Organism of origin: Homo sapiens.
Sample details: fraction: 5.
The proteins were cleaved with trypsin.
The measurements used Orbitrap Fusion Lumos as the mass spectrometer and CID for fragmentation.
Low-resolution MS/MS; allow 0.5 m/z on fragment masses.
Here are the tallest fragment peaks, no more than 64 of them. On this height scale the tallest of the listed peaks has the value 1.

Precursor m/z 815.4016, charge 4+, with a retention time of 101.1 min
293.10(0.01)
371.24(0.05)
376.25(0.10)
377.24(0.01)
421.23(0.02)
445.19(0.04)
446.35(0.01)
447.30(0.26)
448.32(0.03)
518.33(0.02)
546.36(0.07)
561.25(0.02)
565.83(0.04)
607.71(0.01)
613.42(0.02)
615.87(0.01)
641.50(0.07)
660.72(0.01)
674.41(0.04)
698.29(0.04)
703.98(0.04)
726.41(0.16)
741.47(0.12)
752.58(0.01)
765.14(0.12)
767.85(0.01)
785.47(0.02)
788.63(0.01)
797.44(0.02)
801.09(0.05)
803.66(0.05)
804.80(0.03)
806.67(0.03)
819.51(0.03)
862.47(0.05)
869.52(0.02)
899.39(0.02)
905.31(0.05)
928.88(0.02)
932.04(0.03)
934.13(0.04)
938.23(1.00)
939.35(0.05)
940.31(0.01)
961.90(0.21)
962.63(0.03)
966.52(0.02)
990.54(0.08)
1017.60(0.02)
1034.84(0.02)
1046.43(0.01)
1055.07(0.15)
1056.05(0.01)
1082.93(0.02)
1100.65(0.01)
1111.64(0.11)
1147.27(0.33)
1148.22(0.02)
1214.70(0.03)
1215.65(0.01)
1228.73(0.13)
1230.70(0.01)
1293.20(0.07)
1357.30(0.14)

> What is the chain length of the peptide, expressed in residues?
Its length is 24 residues.

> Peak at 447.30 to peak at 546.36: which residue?
The peaks are 99.06 apart, matching valine (V) with residue mass 99.07.

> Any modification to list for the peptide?
Yes. What should be reported: a TMT 6/10/11-plex tag on the N-terminus, carbamidomethylation on C9 and a TMT 6/10/11-plex tag on K24.

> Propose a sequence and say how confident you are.
1. (tmt)-AREEFASTC(cam)PDDEEIELAYEQVAK(tmt) [near certain]

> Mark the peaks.
- b_18++, 1147.27
- y_2, 447.30
- b_16++, 1055.07
- b_21++, 1357.30
- b_19++, 1228.73
- b_17++, 1111.64
- y_1, 376.25
- b_15++, 990.54
- b_9++, 641.50
- y_3, 546.36
- b_20++, 1293.20
- b_5, 862.47
- b_14++, 934.13
- y_4, 674.41
- b_4-NH3, 698.29
- y_2 M+1, 448.32
- y_14-H2O++, 932.04
- y_6, 966.52
- y_1 M+1, 377.24

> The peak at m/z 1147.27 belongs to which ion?
The ion b_18++ accounts for m/z 1147.27: the first 18 residues (AREEFASTCPDDEEIELA), charge 2+.